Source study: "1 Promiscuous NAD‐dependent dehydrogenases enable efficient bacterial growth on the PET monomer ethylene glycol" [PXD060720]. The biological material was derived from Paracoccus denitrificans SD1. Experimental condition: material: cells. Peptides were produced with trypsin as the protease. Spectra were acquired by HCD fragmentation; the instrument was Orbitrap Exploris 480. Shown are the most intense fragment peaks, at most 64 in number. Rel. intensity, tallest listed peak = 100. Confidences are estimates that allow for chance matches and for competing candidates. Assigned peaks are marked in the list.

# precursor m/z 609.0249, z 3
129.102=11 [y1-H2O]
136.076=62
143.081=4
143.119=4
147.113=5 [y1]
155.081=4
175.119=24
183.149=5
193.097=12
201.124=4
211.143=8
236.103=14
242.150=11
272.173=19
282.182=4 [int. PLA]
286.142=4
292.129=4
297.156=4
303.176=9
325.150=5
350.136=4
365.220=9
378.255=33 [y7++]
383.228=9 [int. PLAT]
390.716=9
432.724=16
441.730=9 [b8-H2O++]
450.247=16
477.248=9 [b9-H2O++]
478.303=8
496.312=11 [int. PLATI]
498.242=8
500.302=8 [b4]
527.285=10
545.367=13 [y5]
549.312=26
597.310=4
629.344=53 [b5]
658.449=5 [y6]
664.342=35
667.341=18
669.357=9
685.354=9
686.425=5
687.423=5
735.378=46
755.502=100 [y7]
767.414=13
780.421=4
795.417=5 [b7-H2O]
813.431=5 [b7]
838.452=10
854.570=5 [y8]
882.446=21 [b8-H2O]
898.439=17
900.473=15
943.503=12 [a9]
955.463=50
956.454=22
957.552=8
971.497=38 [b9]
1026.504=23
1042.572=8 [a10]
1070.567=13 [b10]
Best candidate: RIVMEPSSAVPLATILK
Chance of being right: 99%
Modifications: none; Elemental formula: C82H145N21O23S; Matched intensity: 39%; Bonds covered: 8 of 16; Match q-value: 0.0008; Taxon: Paracoccus denitrificans; Neutral mass: 1824.053 Da; Termini: one end was not made by the enzyme